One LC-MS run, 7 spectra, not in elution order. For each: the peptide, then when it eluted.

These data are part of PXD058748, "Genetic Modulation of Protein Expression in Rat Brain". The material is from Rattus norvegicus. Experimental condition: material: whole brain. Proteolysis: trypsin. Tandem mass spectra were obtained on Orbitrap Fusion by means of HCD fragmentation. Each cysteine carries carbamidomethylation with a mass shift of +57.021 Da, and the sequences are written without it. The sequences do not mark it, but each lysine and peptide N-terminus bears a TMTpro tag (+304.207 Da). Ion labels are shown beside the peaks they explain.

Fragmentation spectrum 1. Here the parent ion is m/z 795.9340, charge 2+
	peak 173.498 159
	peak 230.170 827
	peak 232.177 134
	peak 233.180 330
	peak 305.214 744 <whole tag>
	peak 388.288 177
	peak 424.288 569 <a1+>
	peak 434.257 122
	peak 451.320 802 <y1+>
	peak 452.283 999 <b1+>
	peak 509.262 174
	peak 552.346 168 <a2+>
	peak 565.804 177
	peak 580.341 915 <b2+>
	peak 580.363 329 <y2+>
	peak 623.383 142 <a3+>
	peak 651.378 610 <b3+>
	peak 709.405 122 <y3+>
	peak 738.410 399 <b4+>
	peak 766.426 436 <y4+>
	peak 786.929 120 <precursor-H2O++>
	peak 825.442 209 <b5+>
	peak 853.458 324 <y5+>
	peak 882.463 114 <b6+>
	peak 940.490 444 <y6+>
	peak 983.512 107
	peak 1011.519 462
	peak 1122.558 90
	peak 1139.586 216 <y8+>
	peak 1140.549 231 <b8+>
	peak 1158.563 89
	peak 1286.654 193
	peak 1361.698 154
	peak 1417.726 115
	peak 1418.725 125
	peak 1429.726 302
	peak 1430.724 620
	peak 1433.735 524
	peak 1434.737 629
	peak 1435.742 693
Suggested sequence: FQASSGEEK (prob. 0.99)
Eluted at 27.9 min

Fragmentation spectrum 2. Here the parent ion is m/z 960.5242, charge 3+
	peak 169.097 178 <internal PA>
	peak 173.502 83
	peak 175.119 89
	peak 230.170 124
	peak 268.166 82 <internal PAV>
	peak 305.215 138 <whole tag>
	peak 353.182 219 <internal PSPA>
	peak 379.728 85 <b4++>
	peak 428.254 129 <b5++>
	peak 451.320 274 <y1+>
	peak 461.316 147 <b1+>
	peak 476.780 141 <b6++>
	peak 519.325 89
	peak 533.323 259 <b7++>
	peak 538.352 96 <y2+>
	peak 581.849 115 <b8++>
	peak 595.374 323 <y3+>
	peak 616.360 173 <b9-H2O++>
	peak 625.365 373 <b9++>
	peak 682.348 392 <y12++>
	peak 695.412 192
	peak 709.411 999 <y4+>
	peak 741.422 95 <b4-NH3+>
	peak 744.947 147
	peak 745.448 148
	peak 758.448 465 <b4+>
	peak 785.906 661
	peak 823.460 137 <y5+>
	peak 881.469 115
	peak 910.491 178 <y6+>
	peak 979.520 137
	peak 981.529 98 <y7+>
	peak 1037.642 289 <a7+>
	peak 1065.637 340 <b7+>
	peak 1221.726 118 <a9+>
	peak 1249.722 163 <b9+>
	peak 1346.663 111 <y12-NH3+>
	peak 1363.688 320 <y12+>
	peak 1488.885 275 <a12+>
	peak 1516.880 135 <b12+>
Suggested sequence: RPAEPPLPSPAVPGGGNASNNGSK (prob. 0.99)
Eluted at 47.0 min

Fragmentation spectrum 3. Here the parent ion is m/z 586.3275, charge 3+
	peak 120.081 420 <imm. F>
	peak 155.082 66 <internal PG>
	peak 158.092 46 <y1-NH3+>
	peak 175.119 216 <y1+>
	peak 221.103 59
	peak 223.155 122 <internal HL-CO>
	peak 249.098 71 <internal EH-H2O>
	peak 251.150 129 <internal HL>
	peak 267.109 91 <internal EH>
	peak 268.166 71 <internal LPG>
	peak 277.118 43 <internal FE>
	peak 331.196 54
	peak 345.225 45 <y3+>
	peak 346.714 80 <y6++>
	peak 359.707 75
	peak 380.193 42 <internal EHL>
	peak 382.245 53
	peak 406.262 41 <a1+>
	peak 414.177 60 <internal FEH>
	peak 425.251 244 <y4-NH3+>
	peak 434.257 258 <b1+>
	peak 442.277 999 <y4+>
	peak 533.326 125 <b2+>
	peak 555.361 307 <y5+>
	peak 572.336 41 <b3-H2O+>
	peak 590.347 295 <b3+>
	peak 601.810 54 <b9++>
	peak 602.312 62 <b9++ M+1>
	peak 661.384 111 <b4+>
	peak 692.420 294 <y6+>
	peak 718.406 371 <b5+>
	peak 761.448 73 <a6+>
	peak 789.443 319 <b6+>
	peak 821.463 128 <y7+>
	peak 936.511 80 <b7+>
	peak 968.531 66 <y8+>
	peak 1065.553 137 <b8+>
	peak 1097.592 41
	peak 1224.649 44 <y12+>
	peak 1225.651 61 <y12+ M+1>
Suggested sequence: EVGAGAFEHLPGLR (prob. 0.99)
Eluted at 69.3 min

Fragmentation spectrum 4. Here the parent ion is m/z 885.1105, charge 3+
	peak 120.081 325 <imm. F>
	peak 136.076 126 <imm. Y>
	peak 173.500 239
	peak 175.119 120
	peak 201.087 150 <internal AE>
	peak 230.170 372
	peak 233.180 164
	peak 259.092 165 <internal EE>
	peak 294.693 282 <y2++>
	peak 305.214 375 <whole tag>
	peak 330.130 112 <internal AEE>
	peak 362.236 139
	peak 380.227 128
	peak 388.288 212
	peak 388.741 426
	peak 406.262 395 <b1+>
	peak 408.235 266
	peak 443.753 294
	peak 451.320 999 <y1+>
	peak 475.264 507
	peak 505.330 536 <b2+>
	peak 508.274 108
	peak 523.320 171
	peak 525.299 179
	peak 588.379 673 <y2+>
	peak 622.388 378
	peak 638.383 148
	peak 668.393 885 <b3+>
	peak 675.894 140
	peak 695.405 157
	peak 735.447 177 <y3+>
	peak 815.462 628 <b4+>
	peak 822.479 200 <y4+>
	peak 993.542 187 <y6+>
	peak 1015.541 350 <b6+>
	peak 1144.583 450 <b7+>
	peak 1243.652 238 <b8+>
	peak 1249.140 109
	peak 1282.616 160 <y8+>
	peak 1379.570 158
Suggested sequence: TVYFAEEVQCEGNSFHK (prob. 0.99)
Eluted at 76.9 min

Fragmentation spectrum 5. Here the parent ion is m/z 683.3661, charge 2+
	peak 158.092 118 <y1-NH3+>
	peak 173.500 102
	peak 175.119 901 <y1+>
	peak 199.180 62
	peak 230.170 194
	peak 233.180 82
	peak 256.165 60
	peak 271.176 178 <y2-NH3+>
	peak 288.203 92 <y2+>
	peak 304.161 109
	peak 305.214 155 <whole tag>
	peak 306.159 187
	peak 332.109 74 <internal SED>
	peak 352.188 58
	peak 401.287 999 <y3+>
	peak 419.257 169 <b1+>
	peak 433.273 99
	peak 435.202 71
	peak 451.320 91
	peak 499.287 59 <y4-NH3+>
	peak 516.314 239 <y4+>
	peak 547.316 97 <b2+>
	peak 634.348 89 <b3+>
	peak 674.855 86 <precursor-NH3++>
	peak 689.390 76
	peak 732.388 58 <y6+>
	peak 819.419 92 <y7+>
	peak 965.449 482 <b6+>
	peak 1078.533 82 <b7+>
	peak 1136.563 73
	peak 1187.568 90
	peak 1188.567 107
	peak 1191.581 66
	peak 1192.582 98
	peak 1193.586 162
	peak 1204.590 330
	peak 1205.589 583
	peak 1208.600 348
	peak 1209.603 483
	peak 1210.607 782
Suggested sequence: NQSSEDILR (prob. 0.99)
Eluted at 24.6 min

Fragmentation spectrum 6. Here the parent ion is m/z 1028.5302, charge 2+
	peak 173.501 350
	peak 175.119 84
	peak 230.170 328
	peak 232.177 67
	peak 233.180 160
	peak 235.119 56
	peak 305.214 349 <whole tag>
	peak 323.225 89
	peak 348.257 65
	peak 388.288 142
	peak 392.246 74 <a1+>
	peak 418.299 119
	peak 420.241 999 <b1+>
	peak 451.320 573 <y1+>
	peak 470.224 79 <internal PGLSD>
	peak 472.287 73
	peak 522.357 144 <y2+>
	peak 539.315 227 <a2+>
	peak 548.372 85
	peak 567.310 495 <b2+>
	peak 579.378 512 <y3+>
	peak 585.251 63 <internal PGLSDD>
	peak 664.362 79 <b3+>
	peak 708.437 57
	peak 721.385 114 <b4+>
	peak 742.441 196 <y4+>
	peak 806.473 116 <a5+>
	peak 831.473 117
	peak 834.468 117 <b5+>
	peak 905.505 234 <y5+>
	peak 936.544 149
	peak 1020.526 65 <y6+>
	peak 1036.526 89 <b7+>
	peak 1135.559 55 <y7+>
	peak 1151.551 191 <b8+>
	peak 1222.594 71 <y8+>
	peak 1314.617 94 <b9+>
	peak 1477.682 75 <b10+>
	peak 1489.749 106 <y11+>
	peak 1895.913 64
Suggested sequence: DFPGLSDDYYGAK (prob. 0.99)
Eluted at 75.8 min

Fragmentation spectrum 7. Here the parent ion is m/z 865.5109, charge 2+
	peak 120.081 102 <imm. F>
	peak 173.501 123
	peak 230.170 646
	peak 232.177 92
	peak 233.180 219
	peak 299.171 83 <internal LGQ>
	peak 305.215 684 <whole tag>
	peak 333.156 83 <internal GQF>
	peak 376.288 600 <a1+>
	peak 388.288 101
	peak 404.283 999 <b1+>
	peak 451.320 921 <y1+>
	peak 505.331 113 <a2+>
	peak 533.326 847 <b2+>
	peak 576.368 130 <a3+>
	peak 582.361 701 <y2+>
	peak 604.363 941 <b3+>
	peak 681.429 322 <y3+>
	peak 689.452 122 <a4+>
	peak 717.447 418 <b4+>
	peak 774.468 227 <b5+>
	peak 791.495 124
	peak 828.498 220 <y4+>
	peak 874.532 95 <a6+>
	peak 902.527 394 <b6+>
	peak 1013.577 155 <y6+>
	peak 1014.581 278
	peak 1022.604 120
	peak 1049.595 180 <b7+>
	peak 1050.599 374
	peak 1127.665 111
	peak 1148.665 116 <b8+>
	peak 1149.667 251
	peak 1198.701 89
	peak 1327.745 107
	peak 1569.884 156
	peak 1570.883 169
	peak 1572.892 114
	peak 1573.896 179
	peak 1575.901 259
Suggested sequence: VEALGQFVMK (prob. 0.99)
Eluted at 91.0 min